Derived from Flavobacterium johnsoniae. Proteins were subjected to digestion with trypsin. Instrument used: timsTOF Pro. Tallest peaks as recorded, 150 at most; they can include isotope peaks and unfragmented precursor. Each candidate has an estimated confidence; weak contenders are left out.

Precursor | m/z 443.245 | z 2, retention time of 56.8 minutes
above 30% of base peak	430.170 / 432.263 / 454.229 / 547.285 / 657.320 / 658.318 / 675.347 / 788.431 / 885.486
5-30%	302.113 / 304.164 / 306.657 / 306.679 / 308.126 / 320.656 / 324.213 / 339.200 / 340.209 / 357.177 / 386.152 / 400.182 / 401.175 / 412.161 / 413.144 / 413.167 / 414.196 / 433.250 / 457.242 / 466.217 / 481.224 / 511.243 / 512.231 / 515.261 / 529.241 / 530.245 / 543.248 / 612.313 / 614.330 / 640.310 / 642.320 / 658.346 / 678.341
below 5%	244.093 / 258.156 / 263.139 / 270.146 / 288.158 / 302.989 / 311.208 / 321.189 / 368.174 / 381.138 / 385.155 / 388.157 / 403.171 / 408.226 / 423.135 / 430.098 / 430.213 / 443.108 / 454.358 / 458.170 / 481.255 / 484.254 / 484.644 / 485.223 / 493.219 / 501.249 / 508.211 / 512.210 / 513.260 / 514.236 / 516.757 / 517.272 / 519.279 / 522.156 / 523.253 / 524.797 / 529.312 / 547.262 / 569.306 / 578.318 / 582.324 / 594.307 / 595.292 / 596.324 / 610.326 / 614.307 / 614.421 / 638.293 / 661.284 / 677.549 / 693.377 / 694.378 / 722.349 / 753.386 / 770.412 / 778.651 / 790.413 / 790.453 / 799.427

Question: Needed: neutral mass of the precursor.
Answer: Using (m/z − 1.00728) × 2, the mass is 884.475 Da.

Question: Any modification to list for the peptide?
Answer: None.

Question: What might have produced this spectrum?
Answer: PIQDWVK
Estimated confidence: strong, 95%

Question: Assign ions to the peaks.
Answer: 432.263 y3+ | 547.285 y4+ | 675.347 y5+ | 788.431 y6+ | 339.200 b3+ | 454.229 b4+ | 640.310 b5+ | 770.412 y6-H2O+ | 321.189 b3-H2O+ | 722.349 b6-NH3+ | 311.208 a3+ | 612.313 a5+ | 885.486 prec+ | 357.177 int IQD | 430.170 int QDW | 529.241 int QDWV